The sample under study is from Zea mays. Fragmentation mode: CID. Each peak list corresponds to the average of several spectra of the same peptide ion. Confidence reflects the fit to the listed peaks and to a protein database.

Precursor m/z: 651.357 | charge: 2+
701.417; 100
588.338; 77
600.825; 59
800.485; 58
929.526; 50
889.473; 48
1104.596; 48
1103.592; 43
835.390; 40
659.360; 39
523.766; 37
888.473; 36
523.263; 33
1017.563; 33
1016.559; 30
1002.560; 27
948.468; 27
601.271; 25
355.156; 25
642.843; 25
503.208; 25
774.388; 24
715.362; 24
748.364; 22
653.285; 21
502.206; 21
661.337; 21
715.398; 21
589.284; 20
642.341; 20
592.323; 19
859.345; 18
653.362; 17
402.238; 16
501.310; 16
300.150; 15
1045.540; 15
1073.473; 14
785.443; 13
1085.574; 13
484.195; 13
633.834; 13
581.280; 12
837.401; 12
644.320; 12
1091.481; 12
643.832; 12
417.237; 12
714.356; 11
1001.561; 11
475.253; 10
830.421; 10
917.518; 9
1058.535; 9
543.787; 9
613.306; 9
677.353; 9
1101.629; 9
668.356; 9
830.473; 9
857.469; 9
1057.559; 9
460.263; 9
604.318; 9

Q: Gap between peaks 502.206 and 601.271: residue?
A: Peak-to-peak difference 99.065; matches valine (V), residue mass 99.068.

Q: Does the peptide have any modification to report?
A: No modification to report.

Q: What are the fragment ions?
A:
b4-H2O: 355.156
y3: 402.238
b5-H2O: 484.195
y4: 501.310
b5: 502.206
y10-NH3 2+: 543.787
y5: 588.338
y11 2+: 600.825
b6: 601.271
internal-PSSEVI: 613.306
precursor-H2O 2+: 642.341
precursor-H2O 2+ isotope: 642.843
y6: 701.417
b7: 714.356
y7: 800.485
y8: 929.526
y9: 1016.559
y9 isotope: 1017.563
y10-H2O: 1085.574
y10: 1103.592
y10 isotope: 1104.596

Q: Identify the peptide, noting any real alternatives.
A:
1) TPSSEVISVLNR (0.99)

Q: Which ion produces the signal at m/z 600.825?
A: The ion y11 2+ gives the peak at m/z 600.825; it corresponds to the last 11 residues (PSSEVISVLNR), charge 2+.

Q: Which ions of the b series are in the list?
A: b5, b6 and b7.

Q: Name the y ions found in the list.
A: y3, y4, y5, y6, y7, y8, y9, y10 and y11.